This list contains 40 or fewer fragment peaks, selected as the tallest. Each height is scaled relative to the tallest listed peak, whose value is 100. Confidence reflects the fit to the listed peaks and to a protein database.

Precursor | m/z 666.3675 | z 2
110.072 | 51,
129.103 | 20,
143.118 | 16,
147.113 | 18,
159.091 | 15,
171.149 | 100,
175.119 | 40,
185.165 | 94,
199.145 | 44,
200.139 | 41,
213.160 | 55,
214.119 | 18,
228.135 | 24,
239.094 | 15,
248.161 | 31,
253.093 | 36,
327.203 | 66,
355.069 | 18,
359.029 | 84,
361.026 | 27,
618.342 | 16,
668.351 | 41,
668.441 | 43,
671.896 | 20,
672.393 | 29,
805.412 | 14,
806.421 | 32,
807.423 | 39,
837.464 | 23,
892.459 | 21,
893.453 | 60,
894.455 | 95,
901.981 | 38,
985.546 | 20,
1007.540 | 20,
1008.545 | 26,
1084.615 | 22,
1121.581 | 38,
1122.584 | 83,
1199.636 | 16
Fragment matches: 175.119 y1 | 805.412 y8 | 213.160 b2 | 327.203 b3 | 185.165 a2
Best candidate: IVNLSSTSALGNR
ID confidence: probable, 90%
Next best: none
Chemical formula: C55H98N18O20
Calculated mass: 1330.7205 Da
Share of listed intensity explained: 18%
Cleavages seen: 4 of 12
From protein: Short chain dehydrogenase (FRAAL3460, Q0RK55)
Location: 137-149
Species: Frankia alni
Observed mass: 1330.720 Da
Order not fixed by the main ion series: I1-V2, L4-S5, S6-N12

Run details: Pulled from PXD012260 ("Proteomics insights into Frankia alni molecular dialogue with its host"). The sample was prepared from Frankia alni ACN14a. Recorded for this sample: strain: ACN14a. Proteolytic enzyme: trypsin. Data were collected on Q Exactive.